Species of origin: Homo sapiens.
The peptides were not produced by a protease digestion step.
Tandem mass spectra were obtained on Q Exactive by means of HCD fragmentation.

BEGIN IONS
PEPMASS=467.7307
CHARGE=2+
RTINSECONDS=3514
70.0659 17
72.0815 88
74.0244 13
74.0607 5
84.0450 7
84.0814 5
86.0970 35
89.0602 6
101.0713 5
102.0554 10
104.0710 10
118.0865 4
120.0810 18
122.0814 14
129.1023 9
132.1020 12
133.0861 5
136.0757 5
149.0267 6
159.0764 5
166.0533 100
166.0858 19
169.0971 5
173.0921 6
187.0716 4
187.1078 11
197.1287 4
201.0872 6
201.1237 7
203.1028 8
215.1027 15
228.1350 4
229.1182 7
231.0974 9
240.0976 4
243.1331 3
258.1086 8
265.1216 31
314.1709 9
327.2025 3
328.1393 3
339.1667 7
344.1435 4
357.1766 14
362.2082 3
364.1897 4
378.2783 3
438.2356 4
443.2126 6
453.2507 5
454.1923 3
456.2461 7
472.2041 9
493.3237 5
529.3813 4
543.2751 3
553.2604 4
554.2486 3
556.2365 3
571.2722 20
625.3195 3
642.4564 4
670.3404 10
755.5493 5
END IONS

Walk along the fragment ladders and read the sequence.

Taking the precursor at m/z 467.7307 with its charge of 2+, we get a neutral mass of 933.447 Da.

y ladder (C-terminus first), start = water + proton (19.018):
y1 166.0533: +147.0355 = M(+15.99)
y2 265.1216: +99.0683 = V
y3 364.1897: +99.0681 = V
Final y -> MH+: 570.26 = a stretch that the mass alone does not identify

The b series goes from the N-terminus, and its starting value is a proton (1.007):
b2 215.1027: +214.0954 = a mass that would fit D + V
b3 314.1709: +99.0682 = V
b4 443.2126: +129.0417 = E
b5 571.2722: +128.0596 = Q
b6 670.3404: +99.0682 = V
The gap from the last b ion to the whole peptide (MH+, less water) is 246.10, which corresponds to a mass that would fit M(+15.99) + V

That gives (214.0954 Da)VEQVVM[Oxidation]; these steps do not settle the rest.

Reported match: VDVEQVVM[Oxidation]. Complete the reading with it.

- VD: calculated 214.095, observed 214.0954
Whole peptide: calculated 933.448 Da, measured 933.447.

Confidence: confident, 99%
Annotation: 166.05: y1, 265.12: y2, 364.19: y3, 215.10: b2, 314.17: b3, 443.21: b4, 571.27: b5, 670.34: b6, 201.12: y2-CH4SO, 553.26: b5-H2O, 554.25: b5-NH3, 187.11: a2, 543.28: a5, 228.14: internal-QV, 229.12: internal-VE, 240.10: internal-EQ-H2O, 258.11: internal-EQ, 327.20: internal-QVV, 339.17: internal-VEQ-H2O, 344.14: internal-DVE, 357.18: internal-VEQ, 456.25: internal-VEQV, 472.20: internal-DVEQ, 72.08: imm V, 84.05: imm E-H2O, 101.07: imm Q, 102.06: imm E